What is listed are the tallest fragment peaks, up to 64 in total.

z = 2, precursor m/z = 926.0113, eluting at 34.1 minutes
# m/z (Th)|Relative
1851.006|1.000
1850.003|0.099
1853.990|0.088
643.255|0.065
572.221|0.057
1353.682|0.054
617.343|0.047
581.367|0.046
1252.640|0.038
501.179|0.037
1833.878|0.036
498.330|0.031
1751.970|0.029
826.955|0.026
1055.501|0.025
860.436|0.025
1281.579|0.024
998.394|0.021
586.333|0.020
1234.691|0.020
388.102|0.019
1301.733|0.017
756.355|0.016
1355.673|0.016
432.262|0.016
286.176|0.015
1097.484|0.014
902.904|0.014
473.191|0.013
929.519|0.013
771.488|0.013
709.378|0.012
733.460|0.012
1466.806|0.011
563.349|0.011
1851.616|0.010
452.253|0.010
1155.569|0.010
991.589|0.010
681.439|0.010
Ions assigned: 617.343 y5, 860.436 y7, 1252.640 y10, 1353.682 y11, 826.955 y14++, 1751.970 y15, 286.176 b3, 498.330 b5, 991.589 b9, 1234.691 b11, 581.367 b6-H2O
Putative peptide: VVSVLTVVH(cam)QDWLNGK (40%); or anything else (60%)
Precursor neutral mass: 1850.008 Da

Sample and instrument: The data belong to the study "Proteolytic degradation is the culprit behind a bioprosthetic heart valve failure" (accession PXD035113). Species sampled: Homo sapiens. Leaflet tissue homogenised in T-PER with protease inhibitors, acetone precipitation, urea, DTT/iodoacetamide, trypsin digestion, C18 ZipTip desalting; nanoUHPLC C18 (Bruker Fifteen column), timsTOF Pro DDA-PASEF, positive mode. Cleavage enzyme: trypsin.